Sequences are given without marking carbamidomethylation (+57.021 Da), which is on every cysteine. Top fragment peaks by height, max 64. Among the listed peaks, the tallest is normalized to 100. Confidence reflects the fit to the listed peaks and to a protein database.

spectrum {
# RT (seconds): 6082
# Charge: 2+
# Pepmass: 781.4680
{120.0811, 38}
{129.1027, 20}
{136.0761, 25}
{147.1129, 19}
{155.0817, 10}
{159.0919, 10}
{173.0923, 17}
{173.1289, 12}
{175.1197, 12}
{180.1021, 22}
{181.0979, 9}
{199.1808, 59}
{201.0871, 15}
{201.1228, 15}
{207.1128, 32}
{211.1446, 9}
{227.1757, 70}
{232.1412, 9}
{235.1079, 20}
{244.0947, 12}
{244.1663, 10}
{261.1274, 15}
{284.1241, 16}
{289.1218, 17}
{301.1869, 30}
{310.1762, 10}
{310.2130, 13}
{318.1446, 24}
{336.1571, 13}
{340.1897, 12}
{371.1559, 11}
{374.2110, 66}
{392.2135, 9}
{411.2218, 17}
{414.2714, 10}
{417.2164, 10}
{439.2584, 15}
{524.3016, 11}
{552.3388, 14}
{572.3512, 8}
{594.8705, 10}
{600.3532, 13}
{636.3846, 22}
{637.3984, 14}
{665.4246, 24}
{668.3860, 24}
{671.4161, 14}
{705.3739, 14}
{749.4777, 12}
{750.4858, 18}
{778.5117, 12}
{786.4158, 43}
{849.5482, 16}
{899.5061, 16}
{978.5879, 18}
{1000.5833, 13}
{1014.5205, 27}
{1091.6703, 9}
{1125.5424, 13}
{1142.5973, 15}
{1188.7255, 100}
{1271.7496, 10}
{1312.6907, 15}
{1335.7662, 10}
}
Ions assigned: 147.1129 is y1, 310.1762 is y2, 411.2218 is y3, 524.3016 is y4, 637.3984 is y5, 750.4858 is y6, 849.5482 is y7, 978.5879 is y8, 1091.6703 is y9, 1188.7255 is y10, 594.8705 is y10 2+, 1335.7662 is y11, 668.3860 is y11 2+, 227.1757 is b2, 374.2110 is b3, 129.1027 is y1-H2O, 636.3846 is y11-CH4SO 2+, 310.2130 is b3-CH4SO, 199.1808 is a2, 340.1897 is PLE internal, 439.2584 is PLEV internal, 552.3388 is PLEVL internal, 665.4246 is PLEVLL internal, 136.0761 is imm(Y)
Ranking:
1. IIM[Oxidation]PLEVLLLTYK, 99%
PTMs: oxidation on M3 | Molecular formula: C75H128N14O19S | Calculated monoisotopic mass: 1560.9201 Da | Precursor mass error: +0.9 ppm | Bond coverage: 11 of 12 | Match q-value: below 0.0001 | Source protein: Uncharacterized protein (Esi_0014_0115, D8LEX4) | Residues: 290-302 | Taxon: Ectocarpus siliculosus | Precursor neutral mass: 1560.921 Da
Probably mixed in: SFTVSPADVEGLQDLGEWLGPK, 3+, precursor 782.39. Ions: 235.1079 is b2, 244.1663 is y2, 301.1869 is y3, 336.1571 is b3, 414.2714 is y4, 600.3532 is y5, 786.4158 is y7, 1014.5205 is y9, 1312.6907 is y12

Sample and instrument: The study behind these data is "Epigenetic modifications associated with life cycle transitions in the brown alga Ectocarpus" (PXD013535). Sample origin: Ectocarpus siliculosus. Recorded for this sample: strain: Ec32; material: histones from isolated nuclei; extract: acid-extracted histones, SDS-PAGE gel band, protease digest. Protein digestion was performed with trypsin. Instrument and fragmentation method: Q Exactive HF-X, HCD.